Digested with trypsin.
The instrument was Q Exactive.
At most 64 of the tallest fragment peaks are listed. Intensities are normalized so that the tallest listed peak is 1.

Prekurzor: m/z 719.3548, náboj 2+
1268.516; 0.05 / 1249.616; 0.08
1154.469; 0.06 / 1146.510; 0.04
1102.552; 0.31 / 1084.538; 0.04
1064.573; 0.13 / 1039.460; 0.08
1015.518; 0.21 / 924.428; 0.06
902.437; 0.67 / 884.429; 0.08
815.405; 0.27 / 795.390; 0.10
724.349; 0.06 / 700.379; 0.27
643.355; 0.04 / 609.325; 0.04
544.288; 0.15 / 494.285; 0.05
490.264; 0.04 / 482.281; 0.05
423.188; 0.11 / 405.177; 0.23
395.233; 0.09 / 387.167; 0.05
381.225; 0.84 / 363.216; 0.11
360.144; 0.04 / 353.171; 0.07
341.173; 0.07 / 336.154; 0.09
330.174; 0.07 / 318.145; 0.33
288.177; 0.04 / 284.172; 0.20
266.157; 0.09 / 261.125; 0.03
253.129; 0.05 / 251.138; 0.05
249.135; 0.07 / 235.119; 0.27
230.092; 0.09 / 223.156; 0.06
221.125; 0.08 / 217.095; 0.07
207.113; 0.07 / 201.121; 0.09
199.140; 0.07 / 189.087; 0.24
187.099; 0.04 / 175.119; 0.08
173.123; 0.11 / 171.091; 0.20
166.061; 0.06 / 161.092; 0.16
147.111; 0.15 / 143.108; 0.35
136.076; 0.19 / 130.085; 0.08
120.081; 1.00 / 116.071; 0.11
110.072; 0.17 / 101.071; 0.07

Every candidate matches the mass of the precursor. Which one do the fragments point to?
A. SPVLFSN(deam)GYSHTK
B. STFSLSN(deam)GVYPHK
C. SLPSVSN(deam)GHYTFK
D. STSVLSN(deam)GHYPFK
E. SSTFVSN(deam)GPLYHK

Chosen: B (STFSLSN(deam)GVYPHK). Matched b and y ions: 1 for A, 14 for B, 3 for C, 3 for D and 4 for E.

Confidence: 99%
Matched peaks:
120.081	imm. F
381.225	y3
902.437	y8
318.145	b3-H2O
1102.552	y10
815.405	y7
235.119	internal PH
700.379	y6
189.087	b2
405.177	b4-H2O
1015.518	y9
284.172	y2
136.076	imm. Y
110.072	imm. H
161.092	a2
147.111	y1
544.288	y4
423.188	b4
363.216	y3-H2O
201.121	internal SL
336.154	b3
1249.616	y11
884.429	y8-H2O
130.085	y1-NH3
1084.538	y10-H2O
643.355	y5
261.125	internal YP